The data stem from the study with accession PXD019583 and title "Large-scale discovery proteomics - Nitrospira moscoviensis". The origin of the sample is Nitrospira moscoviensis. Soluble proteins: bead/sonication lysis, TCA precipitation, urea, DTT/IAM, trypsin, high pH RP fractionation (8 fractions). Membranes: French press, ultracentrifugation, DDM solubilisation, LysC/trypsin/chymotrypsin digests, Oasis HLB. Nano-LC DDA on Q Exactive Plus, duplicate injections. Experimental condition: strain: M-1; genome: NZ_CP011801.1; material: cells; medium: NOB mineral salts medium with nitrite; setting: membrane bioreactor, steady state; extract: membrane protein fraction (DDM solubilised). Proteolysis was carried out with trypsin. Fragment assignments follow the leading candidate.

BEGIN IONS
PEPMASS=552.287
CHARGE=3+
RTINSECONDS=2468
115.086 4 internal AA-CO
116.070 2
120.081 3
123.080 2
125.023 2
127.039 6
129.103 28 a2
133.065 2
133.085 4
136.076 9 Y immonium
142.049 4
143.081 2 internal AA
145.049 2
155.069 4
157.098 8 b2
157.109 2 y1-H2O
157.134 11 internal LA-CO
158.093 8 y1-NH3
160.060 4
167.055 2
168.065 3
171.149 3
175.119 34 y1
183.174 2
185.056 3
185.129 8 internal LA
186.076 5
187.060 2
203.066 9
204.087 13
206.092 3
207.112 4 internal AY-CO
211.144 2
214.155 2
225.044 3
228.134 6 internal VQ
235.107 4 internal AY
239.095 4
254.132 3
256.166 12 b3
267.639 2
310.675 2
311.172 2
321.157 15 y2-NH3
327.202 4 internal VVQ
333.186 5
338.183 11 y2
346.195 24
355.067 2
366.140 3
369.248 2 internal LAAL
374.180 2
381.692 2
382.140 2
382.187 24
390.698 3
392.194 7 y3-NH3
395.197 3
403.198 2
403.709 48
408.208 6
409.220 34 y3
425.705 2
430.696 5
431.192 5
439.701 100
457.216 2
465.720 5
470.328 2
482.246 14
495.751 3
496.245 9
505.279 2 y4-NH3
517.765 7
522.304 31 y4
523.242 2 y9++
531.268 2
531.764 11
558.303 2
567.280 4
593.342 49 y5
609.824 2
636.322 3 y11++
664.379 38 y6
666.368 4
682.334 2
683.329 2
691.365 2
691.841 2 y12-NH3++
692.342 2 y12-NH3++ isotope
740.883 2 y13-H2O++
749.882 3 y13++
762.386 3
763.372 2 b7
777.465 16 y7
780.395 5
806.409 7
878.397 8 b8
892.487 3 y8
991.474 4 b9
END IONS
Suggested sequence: GVVQILDDLAALAYR and a calcium ion in place of two protons (+37.947 Da), position not fixed by the fragments (highly likely, 90%)
Source protein: Viral histone-like protein (hupB, A0A0K2GIF8)
Protein positions: 24-38
Taxon: Nitrospira moscoviensis
Precursor neutral mass: 1653.839 Da